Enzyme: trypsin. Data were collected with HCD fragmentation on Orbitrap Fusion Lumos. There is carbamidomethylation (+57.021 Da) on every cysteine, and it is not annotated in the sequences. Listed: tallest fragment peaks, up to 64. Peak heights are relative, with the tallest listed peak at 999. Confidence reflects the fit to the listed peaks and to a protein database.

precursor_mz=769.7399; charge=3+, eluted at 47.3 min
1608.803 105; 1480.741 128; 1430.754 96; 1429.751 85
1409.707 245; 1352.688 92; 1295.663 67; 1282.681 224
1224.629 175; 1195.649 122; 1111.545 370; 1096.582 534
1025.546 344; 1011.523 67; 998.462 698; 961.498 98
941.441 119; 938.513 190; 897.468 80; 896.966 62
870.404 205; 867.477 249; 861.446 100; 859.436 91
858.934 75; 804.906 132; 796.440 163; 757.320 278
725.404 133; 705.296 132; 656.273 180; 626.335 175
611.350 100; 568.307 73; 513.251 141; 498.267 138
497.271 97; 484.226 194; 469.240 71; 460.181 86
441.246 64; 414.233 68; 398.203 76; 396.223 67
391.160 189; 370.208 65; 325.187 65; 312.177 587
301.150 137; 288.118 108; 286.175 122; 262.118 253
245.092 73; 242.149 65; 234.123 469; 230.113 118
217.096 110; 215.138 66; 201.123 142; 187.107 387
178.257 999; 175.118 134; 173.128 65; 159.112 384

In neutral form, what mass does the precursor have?
2306.198 Da, from (m/z − 1.00728) × 3.

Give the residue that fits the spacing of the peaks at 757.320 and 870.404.
The difference is 113.084, which corresponds to leucine or isoleucine (L/I), residue mass 113.084.

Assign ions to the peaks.
175.12 → y1 +R
312.18 → y2 +H
484.23 → y4 +GD
656.27 → y6 +GD
757.32 → y7 +T
870.40 → y8 +L
941.44 → y9 +A
998.46 → y10 +G
1111.55 → y11 +L
1224.63 → y12 +L
1295.66 → y13 +A
1352.69 → y14 +G
1409.71 → y15 +G
1480.74 → y16 +A
1608.80 → y18 +GA
804.91 → y18²⁺
861.45 → y19²⁺ +L
896.97 → y20²⁺ +A
1011.52 → y23²⁺ +TGA
187.11 → b2 +SV
286.18 → b3 +V
497.27 → b6-H2O
568.31 → b7-H2O
159.11 → a2
173.13 → internal-VT-CO
201.12 → internal-VT
215.14 → internal-LT
230.11 → internal-TGA
242.15 → internal-ALG
301.15 → internal-TGAA
897.47 → y20²⁺ isotope

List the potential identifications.
SVVTGAALGAAGGALLGALTGDGDHR
Confidence: confident
Probably co-isolated: NFESLSEAFSVASAAAVLSHNR [z=3] - b2 262.12, b3 391.16, y4 513.25, y5 626.34, y6 725.40, y7 796.44, y8 867.48, y9 938.51, y10 1025.55, y11 1096.58, y12 1195.65, y13 1282.68, y14 1429.75